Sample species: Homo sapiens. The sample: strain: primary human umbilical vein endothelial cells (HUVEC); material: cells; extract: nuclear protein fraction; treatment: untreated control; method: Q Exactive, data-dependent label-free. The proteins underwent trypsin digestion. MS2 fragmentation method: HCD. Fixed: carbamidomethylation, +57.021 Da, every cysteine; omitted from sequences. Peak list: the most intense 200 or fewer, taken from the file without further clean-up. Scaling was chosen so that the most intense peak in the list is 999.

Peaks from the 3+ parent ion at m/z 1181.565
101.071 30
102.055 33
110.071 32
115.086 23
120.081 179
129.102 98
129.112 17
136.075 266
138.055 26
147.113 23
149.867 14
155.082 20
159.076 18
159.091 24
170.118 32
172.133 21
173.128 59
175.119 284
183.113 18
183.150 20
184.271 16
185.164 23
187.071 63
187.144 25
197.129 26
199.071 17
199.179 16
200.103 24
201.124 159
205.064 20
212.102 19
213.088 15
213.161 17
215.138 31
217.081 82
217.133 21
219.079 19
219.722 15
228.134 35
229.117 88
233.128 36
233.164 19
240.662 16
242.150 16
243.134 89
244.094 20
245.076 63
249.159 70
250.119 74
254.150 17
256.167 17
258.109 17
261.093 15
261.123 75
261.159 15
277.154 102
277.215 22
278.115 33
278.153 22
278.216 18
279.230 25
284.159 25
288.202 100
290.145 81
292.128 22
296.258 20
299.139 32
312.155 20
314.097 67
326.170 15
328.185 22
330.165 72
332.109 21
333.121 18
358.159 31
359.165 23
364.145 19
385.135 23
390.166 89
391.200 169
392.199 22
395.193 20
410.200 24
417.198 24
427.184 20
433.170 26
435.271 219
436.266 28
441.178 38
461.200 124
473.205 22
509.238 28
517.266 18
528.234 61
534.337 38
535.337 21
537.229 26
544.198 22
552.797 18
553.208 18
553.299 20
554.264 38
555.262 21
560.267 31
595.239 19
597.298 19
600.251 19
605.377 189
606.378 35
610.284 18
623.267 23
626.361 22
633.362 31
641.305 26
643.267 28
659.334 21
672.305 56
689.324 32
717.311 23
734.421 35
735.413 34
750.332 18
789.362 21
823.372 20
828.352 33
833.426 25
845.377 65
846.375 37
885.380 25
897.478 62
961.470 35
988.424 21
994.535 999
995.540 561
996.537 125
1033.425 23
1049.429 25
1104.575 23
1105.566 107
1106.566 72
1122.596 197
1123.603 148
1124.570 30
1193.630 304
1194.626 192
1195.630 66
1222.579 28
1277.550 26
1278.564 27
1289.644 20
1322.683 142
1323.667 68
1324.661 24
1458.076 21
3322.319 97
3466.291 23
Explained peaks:
y1 175.119
y2 288.202
y3 435.271
y4 534.337
y5 605.377
y6 734.421
y7 897.478
y8 994.535
y9 1122.596
y10 1193.630
y11 1322.683
b2 277.154
b3 391.200
b4 554.264
b5 717.311
b6 845.377
b8 1049.429
b10 1277.550
y9-H2O 1104.575
y9-NH3 1105.566
y9-H2O 2+ 552.797
y20-H2O 2+ 1124.570
b4-NH3 537.229
b6-NH3 828.352
b7-NH3 885.380
a2 249.159
a5 689.324
int. AD-CO 159.076
int. SL-CO 173.128
int. SL-H2O 183.113
int. AD 187.071
int. LT-CO 187.144
int. LT-H2O 197.129
int. ES-H2O 199.071
int. AQ 200.103
int. SL 201.124
int. GM[+15.9949] 205.064
int. LT 215.138
int. ES 217.081
int. LN 228.134
int. LD 229.117
int. PY-CO 233.128
int. FL-CO 233.164
int. LE 243.134
int. DE 245.076
int. NY-CO 250.119
int. PY 261.123
int. FL 261.159
int. NY 278.115
int. YQ 292.128
int. ESL-H2O 312.155
int. DES-H2O 314.097
int. LDV 328.185
int. ESL 330.165
int. DES 332.109
int. QGM[+15.9949] 333.121
int. DLE 358.159
int. PYE 390.166
int. SLTD 417.198
int. NYY 441.178
int. PYEA 461.200
int. PYEAV 560.267
Q immonium 101.071
E immonium 102.055
F immonium 120.081
Y immonium 136.075
y4 M+1 535.337
y9-H2O 2+ M+1 553.299
b4 M+1 555.262
y5 M+1 606.378
b6 M+1 846.375
y8 M+1 995.540
y8 M+2 996.537
y9-NH3 M+1 1106.566
y9 M+1 1123.603
y10 M+1 1194.626
y10 M+2 1195.630
b10 M+1 1278.564
ID: YLNYYQGM[+15.9949]LDVADESLTDLEAQPYEAVFLR
Confidence in the match: 99%
Competing matches: none
Modifications: oxidation on M8 | Chemical formula: C160H236N36O53S | Monoisotopic mass: 3541.6599 Da | Bonds covered: 18 of 29 | Species: Homo sapiens | Residues whose order the peaks leave open: Y1-L2, G7-M8, L9-D10, V11-L19